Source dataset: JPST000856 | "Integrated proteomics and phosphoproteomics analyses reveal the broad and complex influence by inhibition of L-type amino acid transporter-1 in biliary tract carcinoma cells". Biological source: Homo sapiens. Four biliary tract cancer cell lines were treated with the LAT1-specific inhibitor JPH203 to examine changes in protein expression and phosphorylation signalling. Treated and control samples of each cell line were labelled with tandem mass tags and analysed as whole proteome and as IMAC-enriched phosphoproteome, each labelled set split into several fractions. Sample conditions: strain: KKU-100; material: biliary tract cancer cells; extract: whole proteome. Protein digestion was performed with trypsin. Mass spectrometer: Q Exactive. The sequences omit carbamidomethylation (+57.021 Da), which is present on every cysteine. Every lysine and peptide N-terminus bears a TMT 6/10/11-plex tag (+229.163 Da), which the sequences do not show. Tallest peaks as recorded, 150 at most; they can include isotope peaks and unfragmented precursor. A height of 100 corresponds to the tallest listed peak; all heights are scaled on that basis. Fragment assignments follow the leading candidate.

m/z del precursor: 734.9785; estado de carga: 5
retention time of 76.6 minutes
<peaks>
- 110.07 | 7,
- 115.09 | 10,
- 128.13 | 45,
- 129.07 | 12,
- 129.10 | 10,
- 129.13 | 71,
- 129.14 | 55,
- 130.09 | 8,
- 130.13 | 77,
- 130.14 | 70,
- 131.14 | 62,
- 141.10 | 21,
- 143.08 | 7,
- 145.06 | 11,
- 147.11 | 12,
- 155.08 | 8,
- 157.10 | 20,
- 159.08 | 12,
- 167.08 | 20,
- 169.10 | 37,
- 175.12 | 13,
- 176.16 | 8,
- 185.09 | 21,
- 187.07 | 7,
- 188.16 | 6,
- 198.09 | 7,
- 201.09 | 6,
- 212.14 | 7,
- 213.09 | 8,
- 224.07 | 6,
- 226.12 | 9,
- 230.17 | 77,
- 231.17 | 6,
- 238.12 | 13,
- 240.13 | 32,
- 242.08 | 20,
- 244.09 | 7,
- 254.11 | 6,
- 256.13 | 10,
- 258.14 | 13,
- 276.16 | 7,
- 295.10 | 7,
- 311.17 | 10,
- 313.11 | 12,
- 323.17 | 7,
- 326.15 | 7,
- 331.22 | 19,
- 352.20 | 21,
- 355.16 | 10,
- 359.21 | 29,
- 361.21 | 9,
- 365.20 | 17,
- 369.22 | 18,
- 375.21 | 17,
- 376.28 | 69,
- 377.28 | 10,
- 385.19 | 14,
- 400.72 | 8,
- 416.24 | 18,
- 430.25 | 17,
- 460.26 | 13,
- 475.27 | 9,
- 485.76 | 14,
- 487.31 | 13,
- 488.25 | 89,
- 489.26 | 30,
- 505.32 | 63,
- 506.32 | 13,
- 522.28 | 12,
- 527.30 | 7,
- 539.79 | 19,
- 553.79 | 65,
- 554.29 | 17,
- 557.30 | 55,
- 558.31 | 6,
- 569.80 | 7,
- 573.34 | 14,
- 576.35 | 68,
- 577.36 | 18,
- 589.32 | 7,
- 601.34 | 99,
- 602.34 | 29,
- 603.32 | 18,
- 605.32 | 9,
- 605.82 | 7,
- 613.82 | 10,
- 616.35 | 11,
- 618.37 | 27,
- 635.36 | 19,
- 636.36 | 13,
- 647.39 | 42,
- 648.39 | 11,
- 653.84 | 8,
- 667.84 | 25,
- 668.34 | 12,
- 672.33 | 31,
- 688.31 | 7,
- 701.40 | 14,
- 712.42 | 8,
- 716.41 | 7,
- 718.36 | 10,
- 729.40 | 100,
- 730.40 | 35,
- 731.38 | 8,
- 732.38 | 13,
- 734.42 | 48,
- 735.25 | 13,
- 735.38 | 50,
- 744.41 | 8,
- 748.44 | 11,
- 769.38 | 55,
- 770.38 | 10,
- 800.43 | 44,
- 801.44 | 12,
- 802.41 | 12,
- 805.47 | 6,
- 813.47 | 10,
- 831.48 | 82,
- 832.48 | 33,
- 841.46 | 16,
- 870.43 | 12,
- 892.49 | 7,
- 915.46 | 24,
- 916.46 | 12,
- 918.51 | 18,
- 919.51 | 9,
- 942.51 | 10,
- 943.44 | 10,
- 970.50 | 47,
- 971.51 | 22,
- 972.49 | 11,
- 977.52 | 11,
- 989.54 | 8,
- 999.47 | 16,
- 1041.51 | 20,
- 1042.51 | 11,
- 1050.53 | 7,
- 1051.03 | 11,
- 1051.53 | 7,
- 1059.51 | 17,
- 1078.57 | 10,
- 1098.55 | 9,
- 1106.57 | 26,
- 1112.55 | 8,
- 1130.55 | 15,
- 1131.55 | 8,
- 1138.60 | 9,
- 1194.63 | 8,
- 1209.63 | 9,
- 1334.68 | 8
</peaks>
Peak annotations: 729.40 (b4); 601.34 (b3); 488.25 (b2); 831.48 (y6); 130.13 (tag reporter); 230.17 (whole tag); 129.13 (tag reporter); 130.14 (tag reporter); 376.28 (y1); 576.35 (y3); 505.32 (y2); 131.14 (tag reporter); 129.14 (tag reporter); 128.13 (tag reporter); 800.43 (b5); 647.39 (y4); 169.10 (internal-AP); 730.40 (b4 iso1); 832.48 (y6 iso1); 240.13 (internal-APA); 359.21 (b1); 602.34 (b3 iso1); 915.46 (b6); 141.10 (internal-AP-CO); 185.09 (internal-SP); 157.10 (internal-SP-CO); 167.08 (internal-SP-H2O); 1041.51 (b8-H2O); 331.22 (a1); 416.24 (y6^2); 577.36 (y3 iso1); 918.51 (y7); 1059.51 (b8); 841.46 (internal-PAADKE); 1130.55 (b9); 573.34 (a3); 701.40 (a4); 487.31 (y2-H2O); 506.32 (y2 iso1); 460.26 (a2); 238.12 (internal-SAP-H2O); 159.08 (internal-SA); 801.44 (b5 iso1); 129.07 (internal-AG); 522.28 (y9-NH3^2); 916.46 (b6 iso1); 1042.51 (b8-H2O iso1); 145.06 (internal-GS); 648.39 (y4 iso1); 616.35 (internal-KEE); 1051.03 (b16^2 iso1); 115.09 (internal-AA-CO); 256.13 (internal-SAP); 377.28 (y1 iso1); 311.17 (internal-APAA); 813.47 (y6-H2O); 355.16 (internal-PAAD); 919.51 (y7 iso1); 731.38 (precursor-H2O^5); 989.54 (y8); 1131.55 (b9 iso1); 1112.55 (b9-H2O); 712.42 (internal-PAADK); 244.09 (internal-AN[Deamidated]G); 143.08 (internal-AA); 187.07 (internal-AN[Deamidated]); 1050.53 (b16^2); 1051.53 (b16^2 iso2); 716.41 (y5-H2O); 231.17 (whole tag iso1); 201.09 (internal-AE)
First choice: EELQAN[Deamidated]GSAPAADKEEPAAAGSGAASPSAAEK
Conf.: 99%
Competing matches: none
Monoisotopic mass: 3669.8578 Da
Precursor error: -0.5 ppm
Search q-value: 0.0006
Species: Homo sapiens
Observed mass: 3669.856 Da
Stretches of unproven order: G7-S8, P10-E16, P17-A24, P27-S28